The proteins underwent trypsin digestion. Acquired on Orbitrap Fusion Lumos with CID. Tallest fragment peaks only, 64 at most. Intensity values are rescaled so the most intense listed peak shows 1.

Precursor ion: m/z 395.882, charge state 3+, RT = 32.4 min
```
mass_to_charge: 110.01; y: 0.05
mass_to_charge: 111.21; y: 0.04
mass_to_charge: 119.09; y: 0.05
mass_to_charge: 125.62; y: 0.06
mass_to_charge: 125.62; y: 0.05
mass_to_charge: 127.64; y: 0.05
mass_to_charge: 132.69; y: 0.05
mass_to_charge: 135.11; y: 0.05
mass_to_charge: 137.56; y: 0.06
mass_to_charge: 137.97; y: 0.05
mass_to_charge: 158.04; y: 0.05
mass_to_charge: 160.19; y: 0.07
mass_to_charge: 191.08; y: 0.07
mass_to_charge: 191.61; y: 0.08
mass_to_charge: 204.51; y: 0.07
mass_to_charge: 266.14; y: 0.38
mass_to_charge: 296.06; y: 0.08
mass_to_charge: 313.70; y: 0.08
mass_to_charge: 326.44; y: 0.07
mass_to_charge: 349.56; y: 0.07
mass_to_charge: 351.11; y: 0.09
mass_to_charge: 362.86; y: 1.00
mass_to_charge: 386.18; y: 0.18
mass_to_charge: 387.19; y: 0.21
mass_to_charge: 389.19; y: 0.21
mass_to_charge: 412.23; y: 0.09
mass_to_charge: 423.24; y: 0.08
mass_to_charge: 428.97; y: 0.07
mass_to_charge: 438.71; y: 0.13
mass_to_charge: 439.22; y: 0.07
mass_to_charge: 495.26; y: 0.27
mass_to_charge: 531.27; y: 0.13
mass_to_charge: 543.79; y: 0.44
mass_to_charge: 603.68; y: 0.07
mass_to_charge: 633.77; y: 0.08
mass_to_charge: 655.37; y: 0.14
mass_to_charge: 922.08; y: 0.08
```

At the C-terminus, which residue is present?
It is arginine (R).

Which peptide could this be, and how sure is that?
- VPLHAHPAGMR (confidence 0.99)

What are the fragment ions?
- y10+++, 362.86
- y10++, 543.79
- y5++, 266.14
- y9++, 495.26
- b6, 655.37
- y8++, 438.71
- y5, 531.27
- b8++, 412.23